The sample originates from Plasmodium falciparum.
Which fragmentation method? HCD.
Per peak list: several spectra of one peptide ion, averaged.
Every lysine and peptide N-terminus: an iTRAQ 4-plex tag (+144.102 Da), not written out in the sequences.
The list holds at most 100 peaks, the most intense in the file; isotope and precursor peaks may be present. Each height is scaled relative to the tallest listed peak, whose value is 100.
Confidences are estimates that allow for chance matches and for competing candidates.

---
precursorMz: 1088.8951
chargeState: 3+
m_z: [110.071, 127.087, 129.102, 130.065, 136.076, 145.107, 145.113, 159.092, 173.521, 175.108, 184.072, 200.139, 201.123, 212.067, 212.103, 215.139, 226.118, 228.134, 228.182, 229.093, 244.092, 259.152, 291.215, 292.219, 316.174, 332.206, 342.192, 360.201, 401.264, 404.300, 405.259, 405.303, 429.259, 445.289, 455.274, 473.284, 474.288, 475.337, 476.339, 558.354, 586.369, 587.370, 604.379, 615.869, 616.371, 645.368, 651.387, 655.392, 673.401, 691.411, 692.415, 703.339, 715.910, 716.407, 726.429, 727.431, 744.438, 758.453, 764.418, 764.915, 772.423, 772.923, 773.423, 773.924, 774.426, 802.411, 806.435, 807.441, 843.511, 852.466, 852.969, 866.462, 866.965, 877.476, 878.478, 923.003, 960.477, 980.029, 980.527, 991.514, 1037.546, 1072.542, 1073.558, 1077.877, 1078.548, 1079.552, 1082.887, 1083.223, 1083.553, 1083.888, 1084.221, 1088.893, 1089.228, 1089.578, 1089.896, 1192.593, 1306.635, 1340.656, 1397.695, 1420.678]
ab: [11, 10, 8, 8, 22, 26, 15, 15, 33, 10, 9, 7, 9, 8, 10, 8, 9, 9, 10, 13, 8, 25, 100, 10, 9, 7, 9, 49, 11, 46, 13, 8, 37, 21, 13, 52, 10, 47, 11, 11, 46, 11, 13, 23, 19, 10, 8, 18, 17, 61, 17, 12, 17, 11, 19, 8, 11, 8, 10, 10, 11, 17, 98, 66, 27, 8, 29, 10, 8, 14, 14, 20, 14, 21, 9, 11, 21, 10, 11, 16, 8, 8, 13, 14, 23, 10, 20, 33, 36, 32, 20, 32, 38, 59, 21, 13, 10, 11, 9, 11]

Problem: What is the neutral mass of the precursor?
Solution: Neutral mass: 3263.663 Da; formula: (m/z − 1.00728) × 3.

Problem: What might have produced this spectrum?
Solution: NTILSAVKDAEDWLNNNSNADSEALK
Assignment confidence: secure, 99%

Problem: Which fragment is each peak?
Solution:
145.107: tag ion
159.092: imm. W
200.139: int(LN-CO)
201.123: int(LS)
215.139: int(TI)
228.134: int(LN)
229.093: int(NN)
259.152: b1
291.215: y1
292.219: y1 13C
332.206: a2
342.192: b2-H2O
360.201: b2
404.300: y2
405.303: y2 13C
445.289: a3
455.274: b3-H2O
473.284: b3
474.288: b3 13C
475.337: y3
476.339: y3 13C
558.354: b8(2+)
586.369: b4
587.370: b4 13C
604.379: y4
615.869: b9(2+)
616.371: b9(2+) 13C
651.387: b10(2+)
655.392: b5-H2O
673.401: b5
691.411: y5
692.415: y5 13C
715.910: b11(2+)
716.407: b11(2+) 13C
726.429: b6-H2O
727.431: b6-H2O 13C
744.438: b6
764.418: b12-H2O(2+)
764.915: b12-NH3(2+)
773.423: b12(2+)
773.924: b12(2+) 13C
774.426: b12(2+) 13C2
806.435: y6
807.441: y6 13C
843.511: b7
866.462: b13(2+)
866.965: b13(2+) 13C
877.476: y7
878.478: y7 13C
923.003: b14(2+)
980.029: b15(2+)
980.527: b15(2+) 13C
991.514: y8
1078.548: y9
1079.552: y9 13C
1082.887: prec-H2O(3+)
1083.223: prec-H2O(3+) 13C
1083.553: prec-H2O(3+) 13C2
1083.888: prec-H2O(3+) 13C3
1088.893: prec(3+)
1089.228: prec(3+) 13C
1089.578: prec(3+) 13C2
1089.896: prec(3+) 13C3
1192.593: y10
1306.635: y11
1420.678: y12

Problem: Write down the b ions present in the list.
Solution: b1, b2, b3, b4, b5, b6, b7, b8, b9, b10, b11, b12, b13, b14 and b15.

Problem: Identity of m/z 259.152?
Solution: The peak at m/z 259.152 is b1: the first residue (N), charge 1+.

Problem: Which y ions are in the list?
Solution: y1, y2, y3, y4, y5, y6, y7, y8, y9, y10, y11 and y12.